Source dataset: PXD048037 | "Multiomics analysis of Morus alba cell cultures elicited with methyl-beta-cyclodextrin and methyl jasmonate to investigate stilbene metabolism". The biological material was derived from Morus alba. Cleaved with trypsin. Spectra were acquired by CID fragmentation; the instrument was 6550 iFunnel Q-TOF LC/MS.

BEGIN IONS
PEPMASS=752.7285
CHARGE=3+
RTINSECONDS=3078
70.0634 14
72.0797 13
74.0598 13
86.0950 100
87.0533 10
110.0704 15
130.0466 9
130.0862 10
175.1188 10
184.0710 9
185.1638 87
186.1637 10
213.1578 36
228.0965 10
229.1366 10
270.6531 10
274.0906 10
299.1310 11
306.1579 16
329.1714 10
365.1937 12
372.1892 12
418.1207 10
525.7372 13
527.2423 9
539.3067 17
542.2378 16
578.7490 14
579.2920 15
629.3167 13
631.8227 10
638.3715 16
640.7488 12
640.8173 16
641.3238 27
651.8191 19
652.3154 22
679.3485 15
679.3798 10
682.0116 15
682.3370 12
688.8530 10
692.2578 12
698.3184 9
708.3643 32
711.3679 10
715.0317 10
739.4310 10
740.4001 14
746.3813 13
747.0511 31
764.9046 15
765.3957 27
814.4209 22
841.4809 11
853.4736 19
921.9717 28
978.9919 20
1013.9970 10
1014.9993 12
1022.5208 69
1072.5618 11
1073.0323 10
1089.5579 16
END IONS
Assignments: 175.1188 y1, 539.3067 y5, 638.3715 y6, 739.4310 y7, 853.4736 y8, 651.8191 y12++, 708.3643 y13++, 764.9046 y14++, 814.4209 y15++, 921.9717 y17++, 978.9919 y18++, 1022.5208 y19++, 682.0116 y19+++, 715.0317 y20+++, 213.1578 b2, 629.3167 b6, 841.4809 b8, 1013.9970 y19-NH3++, 711.3679 b7-NH3, 185.1638 a2, 747.0511 precursor-NH3+++, 365.1937 GGHL internal, 372.1892 NTVG internal, 70.0634 imm P, 72.0797 imm V, 74.0598 imm T, 86.0950 imm L/I, 110.0704 imm H, 652.3154 y12++ isotope
Suggested sequence: LVSNSQVILPNSENTVGGHLR and a sodium ion in place of a proton (+21.982 Da), position not fixed by the fragments, 0.90
Neutral mass: 2255.164 Da